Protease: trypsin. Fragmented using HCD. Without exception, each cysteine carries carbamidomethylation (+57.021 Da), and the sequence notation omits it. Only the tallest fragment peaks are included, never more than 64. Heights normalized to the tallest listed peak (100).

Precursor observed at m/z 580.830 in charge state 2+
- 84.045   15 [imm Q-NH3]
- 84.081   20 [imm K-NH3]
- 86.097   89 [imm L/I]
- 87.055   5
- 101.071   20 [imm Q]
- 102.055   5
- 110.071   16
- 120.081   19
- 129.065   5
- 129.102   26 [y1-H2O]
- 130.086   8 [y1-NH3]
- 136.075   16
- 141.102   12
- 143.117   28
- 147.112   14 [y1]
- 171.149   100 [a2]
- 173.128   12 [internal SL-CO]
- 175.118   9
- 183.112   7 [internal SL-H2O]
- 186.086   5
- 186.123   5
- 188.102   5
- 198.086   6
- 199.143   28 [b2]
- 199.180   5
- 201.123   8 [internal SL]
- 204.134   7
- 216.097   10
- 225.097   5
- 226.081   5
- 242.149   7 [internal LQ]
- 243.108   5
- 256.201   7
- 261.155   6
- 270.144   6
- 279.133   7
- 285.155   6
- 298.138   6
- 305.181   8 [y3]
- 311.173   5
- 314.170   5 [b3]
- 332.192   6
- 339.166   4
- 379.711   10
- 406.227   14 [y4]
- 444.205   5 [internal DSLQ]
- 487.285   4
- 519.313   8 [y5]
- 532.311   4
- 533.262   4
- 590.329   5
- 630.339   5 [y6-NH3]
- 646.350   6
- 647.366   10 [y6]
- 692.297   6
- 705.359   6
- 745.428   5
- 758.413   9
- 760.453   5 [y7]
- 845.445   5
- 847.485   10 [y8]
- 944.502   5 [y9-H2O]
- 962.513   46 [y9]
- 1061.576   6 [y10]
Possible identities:
1. VVDSLQLTGTK [99%]
Modifications: none
Molecular formula: C50H89N13O18
Calculated monoisotopic mass: 1159.6449 Da
Explained intensity: 63%
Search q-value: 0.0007
Observed mass: 1159.645 Da